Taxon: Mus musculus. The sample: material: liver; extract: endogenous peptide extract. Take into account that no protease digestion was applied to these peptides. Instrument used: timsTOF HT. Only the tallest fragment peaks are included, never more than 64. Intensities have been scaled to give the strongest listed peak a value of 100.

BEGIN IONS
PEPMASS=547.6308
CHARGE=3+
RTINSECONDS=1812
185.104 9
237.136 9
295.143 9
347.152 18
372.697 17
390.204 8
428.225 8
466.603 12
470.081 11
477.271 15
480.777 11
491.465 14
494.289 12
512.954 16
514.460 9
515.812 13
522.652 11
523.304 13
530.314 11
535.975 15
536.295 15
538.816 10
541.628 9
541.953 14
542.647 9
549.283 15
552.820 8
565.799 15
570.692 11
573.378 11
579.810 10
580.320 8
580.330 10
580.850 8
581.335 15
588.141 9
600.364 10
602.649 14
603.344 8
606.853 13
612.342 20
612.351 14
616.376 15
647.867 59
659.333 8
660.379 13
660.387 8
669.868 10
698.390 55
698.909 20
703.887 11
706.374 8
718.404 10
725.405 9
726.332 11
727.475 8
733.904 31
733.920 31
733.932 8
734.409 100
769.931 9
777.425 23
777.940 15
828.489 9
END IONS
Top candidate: SSATAFQRITNKVFA (90%)
Modifications: none | Elemental formula: C73H117N21O22 | Theoretical neutral mass: 1639.8682 Da | Taxon: Mus musculus | Measured neutral mass: 1639.871 Da | Order taken from the database: Q7-A15
Fragment assignments: b4 (347.152); y9(2+) (538.816); precursor-18(3+) (541.628); precursor-17(3+) (541.953); y10-18(2+) (603.344); y10(2+) (612.351); y11(2+) (647.867); y12(2+) (698.390); y13-17(2+) (725.405); y13(2+) (733.904); y14(2+) (777.425)